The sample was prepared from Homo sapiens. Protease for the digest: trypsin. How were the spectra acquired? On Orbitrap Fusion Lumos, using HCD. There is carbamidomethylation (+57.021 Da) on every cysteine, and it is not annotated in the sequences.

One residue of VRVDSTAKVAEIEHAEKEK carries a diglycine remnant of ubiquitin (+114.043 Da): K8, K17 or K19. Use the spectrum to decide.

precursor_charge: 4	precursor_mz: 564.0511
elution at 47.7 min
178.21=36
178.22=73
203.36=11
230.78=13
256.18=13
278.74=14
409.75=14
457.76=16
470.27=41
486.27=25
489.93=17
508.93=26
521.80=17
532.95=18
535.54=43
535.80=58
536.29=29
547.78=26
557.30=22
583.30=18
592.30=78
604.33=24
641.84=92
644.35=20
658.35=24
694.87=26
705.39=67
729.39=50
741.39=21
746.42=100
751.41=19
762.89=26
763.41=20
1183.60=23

Placement on K8 fits b9^2 at 535.80, y10^2 at 592.30 and y11^2 at 641.84; placement on K17 does not. The observation of b9^2 at 535.80, y10^2 at 592.30 and y11^2 at 641.84 is consistent with K8 and inconsistent with K19. Assigned site K8: VRVDSTAK(gg)VAEIEHAEKEK.

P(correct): 99%
Peaks accounted for:
- b2, 256.18
- b4, 470.27
- b8^2, 486.27
- y12^3, 508.93
- b9^2, 535.80
- y9-H2O^2, 547.78
- b5, 557.30
- y10-H2O^2, 583.30
- y10^2, 592.30
- y5, 604.33
- y11^2, 641.84
- b6, 658.35
- b7, 729.39
- y6, 741.39
- y12^2, 762.89
- y10, 1183.60